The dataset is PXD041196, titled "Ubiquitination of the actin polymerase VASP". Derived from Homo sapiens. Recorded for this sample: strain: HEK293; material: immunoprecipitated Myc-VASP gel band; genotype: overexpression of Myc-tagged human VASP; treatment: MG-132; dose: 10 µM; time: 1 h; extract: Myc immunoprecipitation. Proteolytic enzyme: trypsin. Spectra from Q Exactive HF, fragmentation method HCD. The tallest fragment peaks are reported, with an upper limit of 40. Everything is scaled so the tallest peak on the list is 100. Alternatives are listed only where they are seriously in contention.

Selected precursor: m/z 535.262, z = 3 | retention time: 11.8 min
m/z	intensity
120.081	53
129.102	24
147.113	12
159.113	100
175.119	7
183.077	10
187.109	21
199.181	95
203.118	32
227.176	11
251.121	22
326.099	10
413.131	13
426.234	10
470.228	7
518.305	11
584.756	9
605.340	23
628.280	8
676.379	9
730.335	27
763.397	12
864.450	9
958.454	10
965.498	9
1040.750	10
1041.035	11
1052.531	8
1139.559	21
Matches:
* SVFMSSTTSASGTGRK (confidence 99%)
Elemental formula: C65H110N20O25S | Matched intensity: 52% | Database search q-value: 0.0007 | Protein's organism: Homo sapiens | Order not shown by the fragments: S1-V2, F3-M4, G12-R15
Fragment ions:
159.113 a2
120.081 Imm-F
129.102 y1-18
605.340 y6
1139.559 y12
187.109 b2
147.113 y1
763.397 y8
518.305 y5
864.450 y9
676.379 y7
965.498 y10
1052.531 y11